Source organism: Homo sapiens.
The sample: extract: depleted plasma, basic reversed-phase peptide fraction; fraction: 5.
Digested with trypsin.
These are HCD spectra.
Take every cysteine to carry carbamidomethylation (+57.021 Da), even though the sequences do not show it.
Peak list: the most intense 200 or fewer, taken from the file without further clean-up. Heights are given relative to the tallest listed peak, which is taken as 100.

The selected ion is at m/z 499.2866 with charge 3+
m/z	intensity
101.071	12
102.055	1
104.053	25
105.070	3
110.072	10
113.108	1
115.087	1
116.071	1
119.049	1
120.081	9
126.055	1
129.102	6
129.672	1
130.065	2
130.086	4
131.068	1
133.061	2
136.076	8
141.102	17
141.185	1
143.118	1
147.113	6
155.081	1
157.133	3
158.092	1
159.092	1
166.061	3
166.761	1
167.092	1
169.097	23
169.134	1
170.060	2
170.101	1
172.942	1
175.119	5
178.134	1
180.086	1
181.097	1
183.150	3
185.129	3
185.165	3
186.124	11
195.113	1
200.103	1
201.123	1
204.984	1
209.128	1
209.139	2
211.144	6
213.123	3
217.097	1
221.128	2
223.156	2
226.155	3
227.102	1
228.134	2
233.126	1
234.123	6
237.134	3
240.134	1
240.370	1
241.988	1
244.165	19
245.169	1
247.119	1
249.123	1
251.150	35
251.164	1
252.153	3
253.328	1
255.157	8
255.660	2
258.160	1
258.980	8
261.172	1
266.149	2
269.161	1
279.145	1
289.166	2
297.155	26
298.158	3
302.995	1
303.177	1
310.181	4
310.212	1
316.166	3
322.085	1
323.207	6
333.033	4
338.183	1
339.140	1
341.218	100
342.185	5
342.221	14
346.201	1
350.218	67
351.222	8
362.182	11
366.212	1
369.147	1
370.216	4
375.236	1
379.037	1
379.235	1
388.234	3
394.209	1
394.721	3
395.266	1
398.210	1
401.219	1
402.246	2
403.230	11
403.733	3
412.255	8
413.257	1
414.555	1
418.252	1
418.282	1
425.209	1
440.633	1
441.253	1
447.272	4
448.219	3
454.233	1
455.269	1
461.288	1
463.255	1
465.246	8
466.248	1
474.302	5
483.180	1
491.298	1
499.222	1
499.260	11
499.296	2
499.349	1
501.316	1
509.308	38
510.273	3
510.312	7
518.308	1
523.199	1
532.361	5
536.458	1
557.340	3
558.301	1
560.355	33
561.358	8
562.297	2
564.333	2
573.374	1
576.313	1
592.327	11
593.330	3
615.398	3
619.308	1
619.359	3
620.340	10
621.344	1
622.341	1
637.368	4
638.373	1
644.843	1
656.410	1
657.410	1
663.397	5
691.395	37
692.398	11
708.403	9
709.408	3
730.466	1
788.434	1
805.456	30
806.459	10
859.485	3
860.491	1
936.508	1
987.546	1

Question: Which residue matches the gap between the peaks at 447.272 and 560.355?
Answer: The step is 113.083; leucine or isoleucine (L/I) has residue mass 113.084 and matches it.

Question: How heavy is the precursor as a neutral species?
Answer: 1494.838 Da = 3 × (m/z − 1.00728).

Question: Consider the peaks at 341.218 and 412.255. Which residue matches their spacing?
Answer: Taking the difference yields 71.037, in agreement with alanine (A), residue mass 71.037.

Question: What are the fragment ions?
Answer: [(147.113, "y1 +K"), (244.165, "y2 +P"), (341.218, "y3 +P"), (412.255, "y4 +A"), (509.308, "y5 +P"), (255.157, "y5(2+)"), (637.368, "y6 +Q"), (708.403, "y7 +A"), (805.456, "y8 +P"), (403.230, "y8(2+)"), (251.150, "b2 +LH"), (350.218, "b3 +V"), (447.272, "b4 +P"), (560.355, "b5 +L"), (691.395, "b6 +M"), (346.201, "b6(2+)"), (859.485, "b8 +PA"), (987.546, "b9 +Q"), (129.102, "y1-H2O"), (130.086, "y1-NH3"), (226.155, "y2-H2O"), (323.207, "y3-H2O"), (620.340, "y6-NH3"), (223.156, "a2"), (532.361, "a5"), (663.397, "a6"), (141.102, "internal PA-CO"), (169.097, "internal PA"), (183.150, "internal PL-CO"), (195.113, "internal PP"), (200.103, "internal AQ"), (209.139, "internal HV-CO"), (211.144, "internal PL"), (237.134, "internal HV"), (266.149, "internal PAP"), (297.155, "internal PAQ"), (310.212, "internal VPL"), (342.185, "internal PLM"), (394.209, "internal PAQP"), (441.253, "internal VPLM"), (465.246, "internal PAQPA"), (510.273, "internal PLMPA"), (562.297, "internal PAQPAP"), (101.071, "imm. Q"), (104.053, "imm. M"), (110.072, "imm. H"), (170.101, "internal PA+i"), (245.169, "y2+i"), (252.153, "b2+i"), (255.660, "y5(2+)+i"), (298.158, "internal PAQ+i"), (342.221, "y3+i"), (351.222, "b3+i"), (403.733, "y8(2+)+i"), (413.257, "y4+i"), (466.248, "internal PAQPA+i"), (510.312, "y5+i"), (561.358, "b5+i"), (621.344, "y6-NH3+i"), (638.373, "y6+i"), (692.398, "b6+i"), (709.408, "y7+i"), (806.459, "y8+i"), (860.491, "b8+i")]

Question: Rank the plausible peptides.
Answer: LHVPLMPAQPAPPK
ID confidence: very high

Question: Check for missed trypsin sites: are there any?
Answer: There are none.